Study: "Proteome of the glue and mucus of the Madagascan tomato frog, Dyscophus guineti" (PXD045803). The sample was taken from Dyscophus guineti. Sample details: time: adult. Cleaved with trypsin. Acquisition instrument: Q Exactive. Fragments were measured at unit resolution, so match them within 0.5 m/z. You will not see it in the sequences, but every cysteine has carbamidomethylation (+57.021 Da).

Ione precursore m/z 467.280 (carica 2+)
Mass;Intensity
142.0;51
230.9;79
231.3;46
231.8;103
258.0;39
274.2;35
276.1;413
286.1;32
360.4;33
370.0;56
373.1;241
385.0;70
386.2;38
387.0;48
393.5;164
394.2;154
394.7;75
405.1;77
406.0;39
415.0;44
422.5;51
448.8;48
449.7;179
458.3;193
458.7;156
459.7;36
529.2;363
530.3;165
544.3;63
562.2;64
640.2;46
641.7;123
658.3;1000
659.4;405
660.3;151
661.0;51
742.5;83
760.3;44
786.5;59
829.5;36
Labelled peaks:
274.2  y2
373.1  y3
529.2  y5
658.3  y6
786.5  y7
393.5  y7(2+)
276.1  b2
405.1  b3
231.8  b4(2+)
660.3  b6
258.0  b2-18
387.0  b3-18
544.3  b5-17
458.3  parent-18(2+)
530.3  y5 M+1
659.4  y6 M+1
Best hit: FKEGVVVR
P(correct): 99%
Modified residues: none; Explained intensity: 68%; Bonds covered: 6 of 7; Measured neutral mass: 932.545 Da; Order not fixed by the main ion series: V7-R8